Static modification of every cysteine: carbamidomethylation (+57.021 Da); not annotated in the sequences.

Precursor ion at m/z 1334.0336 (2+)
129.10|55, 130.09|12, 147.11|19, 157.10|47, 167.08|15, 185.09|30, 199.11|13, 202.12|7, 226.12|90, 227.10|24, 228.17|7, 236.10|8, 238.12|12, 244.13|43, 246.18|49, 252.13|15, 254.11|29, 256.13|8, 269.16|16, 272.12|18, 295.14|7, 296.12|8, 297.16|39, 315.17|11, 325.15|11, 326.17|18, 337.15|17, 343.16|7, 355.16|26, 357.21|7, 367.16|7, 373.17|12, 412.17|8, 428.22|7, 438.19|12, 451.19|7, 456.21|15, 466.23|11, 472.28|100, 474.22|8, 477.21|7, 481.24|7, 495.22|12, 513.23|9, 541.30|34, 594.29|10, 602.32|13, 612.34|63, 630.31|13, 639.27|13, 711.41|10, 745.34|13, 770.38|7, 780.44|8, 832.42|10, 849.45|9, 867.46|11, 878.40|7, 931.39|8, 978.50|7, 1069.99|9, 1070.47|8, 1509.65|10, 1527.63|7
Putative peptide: unknown
Observed mass: 2666.053 Da

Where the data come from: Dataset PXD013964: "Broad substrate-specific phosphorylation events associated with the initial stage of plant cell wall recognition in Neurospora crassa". The sample was obtained from Neurospora crassa. The sample: strain: FGSC 2489; genotype: wild type; medium: Vogel's salts, pre-grown on 2% sucrose; treatment: D-galacturonic acid + L-rhamnose; dose: 1 mM each; time: 2 minute; extract: IMAC phosphopeptide enrichment. Instrument of acquisition: Q Exactive.